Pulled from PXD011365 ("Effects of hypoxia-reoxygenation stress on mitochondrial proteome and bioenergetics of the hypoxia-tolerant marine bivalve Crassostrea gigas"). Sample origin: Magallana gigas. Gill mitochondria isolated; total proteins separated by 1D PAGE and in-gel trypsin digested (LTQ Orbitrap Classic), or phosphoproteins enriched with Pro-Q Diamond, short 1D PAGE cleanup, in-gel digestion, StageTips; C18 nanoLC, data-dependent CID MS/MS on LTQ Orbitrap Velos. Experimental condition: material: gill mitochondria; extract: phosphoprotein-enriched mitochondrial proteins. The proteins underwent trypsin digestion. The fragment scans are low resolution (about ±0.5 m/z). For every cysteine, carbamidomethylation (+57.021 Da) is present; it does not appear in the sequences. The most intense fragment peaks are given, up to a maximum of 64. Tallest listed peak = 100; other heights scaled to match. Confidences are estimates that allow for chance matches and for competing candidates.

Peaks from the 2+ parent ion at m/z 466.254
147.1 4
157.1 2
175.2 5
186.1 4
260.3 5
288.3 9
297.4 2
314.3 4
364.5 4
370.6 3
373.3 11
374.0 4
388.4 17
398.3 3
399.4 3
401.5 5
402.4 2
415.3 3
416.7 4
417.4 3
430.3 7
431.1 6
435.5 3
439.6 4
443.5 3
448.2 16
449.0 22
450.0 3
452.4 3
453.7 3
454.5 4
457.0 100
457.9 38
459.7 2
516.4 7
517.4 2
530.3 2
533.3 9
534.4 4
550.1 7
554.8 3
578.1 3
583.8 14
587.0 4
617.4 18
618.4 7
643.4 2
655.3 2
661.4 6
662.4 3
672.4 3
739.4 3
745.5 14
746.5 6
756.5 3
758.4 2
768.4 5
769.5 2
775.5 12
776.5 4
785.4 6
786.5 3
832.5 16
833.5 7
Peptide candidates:
- VGNQCLLK 99%
Modified residues: only the fixed ones
Monoisotopic mass: 930.4957 Da
Explained intensity: 48%
Bond coverage: 7 of 7
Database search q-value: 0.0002
Observed mass: 930.493 Da
Annotation:
147.1 4 y1
157.1 2 b2
175.2 5 n/a
186.1 4 n/a
260.3 5 y2
288.3 9 n/a
297.4 2 n/a
314.3 4 n/a
364.5 4 n/a
370.6 3 n/a
373.3 11 y3
374.0 4 n/a
388.4 17 y6++
398.3 3 n/a
399.4 3 b4
401.5 5 n/a
402.4 2 n/a
415.3 3 n/a
416.7 4 n/a
417.4 3 n/a
430.3 7 n/a
431.1 6 n/a
435.5 3 n/a
439.6 4 n/a
443.5 3 n/a
448.2 16 n/a
449.0 22 n/a
450.0 3 n/a
452.4 3 n/a
453.7 3 n/a
454.5 4 n/a
457.0 100 precursor-H2O++
457.9 38 n/a
459.7 2 n/a
516.4 7 y4-NH3
517.4 2 y4-NH3 isotope
530.3 2 n/a
533.3 9 y4
534.4 4 y4 isotope
550.1 7 n/a
554.8 3 n/a
578.1 3 n/a
583.8 14 n/a
587.0 4 n/a
617.4 18 n/a
618.4 7 n/a
643.4 2 n/a
655.3 2 b6-NH3
661.4 6 y5
662.4 3 y5 isotope
672.4 3 b6
739.4 3 n/a
745.5 14 n/a
746.5 6 n/a
756.5 3 n/a
758.4 2 y6-NH3
768.4 5 b7-NH3
769.5 2 b7-NH3 isotope
775.5 12 y6
776.5 4 y6 isotope
785.4 6 b7
786.5 3 b7 isotope
832.5 16 y7
833.5 7 y7 isotope